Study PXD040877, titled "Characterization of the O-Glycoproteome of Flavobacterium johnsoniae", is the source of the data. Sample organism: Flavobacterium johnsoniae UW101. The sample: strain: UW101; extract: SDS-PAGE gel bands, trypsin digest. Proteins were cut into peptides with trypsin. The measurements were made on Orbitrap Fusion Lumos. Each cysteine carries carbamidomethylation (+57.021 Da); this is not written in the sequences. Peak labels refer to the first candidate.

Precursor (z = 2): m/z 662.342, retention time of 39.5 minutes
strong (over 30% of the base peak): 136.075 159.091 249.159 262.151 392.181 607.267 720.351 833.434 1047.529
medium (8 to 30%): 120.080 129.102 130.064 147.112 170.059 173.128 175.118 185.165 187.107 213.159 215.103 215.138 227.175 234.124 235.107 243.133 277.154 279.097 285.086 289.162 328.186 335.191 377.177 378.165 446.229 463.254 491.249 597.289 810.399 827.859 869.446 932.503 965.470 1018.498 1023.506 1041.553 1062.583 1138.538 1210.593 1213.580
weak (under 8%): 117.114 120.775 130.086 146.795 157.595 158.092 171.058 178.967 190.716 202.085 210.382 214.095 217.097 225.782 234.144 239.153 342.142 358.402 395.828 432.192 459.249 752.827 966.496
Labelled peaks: 833.434 -> y7, 720.351 -> y6, 262.151 -> y2, 1047.529 -> y9, 249.159 -> a2, 392.181 -> b3, 136.075 -> Y immonium, 607.267 -> y5, 932.503 -> y8, 277.154 -> b2, 597.289 -> y10-NH3^2, 175.118 -> y1, 491.249 -> b4, 463.254 -> a4, 328.186 -> internal DVL, 227.175 -> internal LI, 279.097 -> internal YD, 377.177 -> y3, 215.138 -> internal IT, 378.165 -> internal YDV, 1210.593 -> y10, 215.103 -> internal DV, 187.107 -> internal DV-CO, 185.165 -> internal VL-CO, 213.159 -> internal VL, 158.092 -> y1-NH3
Leading candidate: LYDVLITEDSR (confidence 0.99)
PTMs: none | Chemical formula: C58H94N14O21 | Calculated mass: 1322.6718 Da | Bonds covered: 9 of 10 | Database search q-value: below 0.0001 | Organism: Flavobacterium johnsoniae | Observed mass: 1322.669 Da | Residues whose order the peaks leave open: T7-E8